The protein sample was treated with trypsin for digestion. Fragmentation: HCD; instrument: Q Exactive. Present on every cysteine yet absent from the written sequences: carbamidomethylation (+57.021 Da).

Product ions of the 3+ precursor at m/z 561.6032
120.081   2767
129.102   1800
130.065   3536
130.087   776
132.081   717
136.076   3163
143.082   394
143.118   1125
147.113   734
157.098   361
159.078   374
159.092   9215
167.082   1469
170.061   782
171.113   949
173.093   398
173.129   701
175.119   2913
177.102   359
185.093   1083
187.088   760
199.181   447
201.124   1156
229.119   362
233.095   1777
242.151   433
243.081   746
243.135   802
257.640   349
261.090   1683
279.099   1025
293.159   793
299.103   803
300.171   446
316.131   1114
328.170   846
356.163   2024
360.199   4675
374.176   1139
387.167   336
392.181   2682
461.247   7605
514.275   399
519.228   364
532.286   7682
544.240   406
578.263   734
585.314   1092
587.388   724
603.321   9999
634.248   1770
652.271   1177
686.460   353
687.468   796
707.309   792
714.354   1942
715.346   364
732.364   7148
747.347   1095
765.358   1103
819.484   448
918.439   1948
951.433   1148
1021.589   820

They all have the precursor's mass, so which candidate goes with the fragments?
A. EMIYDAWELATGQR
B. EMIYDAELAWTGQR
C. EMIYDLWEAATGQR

Result: C, EMIYDLWEAATGQR.

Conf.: 99%
What each peak is: {"y1": 175.119, "y3": 360.199, "y4": 461.247, "y5": 532.286, "y6": 603.321, "y7": 732.364, "y8": 918.439, "b2": 261.090, "b3": 374.176, "b5": 652.271, "b6": 765.358, "b7": 951.433, "y5-H2O": 514.275, "y5-H2O^2+": 257.640, "y6-H2O": 585.314, "y6-H2O^2+": 293.159, "y7-H2O": 714.354, "y7-NH3": 715.346, "b2-H2O": 243.081, "b3-H2O": 356.163, "b4-H2O": 519.228, "b5-H2O": 634.248, "b6-H2O": 747.347, "a2": 233.095, "int(AA)": 143.082, "int(TG)": 159.078, "int(AT)": 173.093, "int(DL-CO)": 201.124, "int(DL)": 229.119, "int(YD)": 279.099, "int(LW)": 300.171, "int(WE)": 316.131, "int(WEA)": 387.167, "int(IYD)": 392.181, "int(DLWE)": 544.240, "int(YDLW)": 578.263, "imm(Y)": 136.076, "imm(W)": 159.092}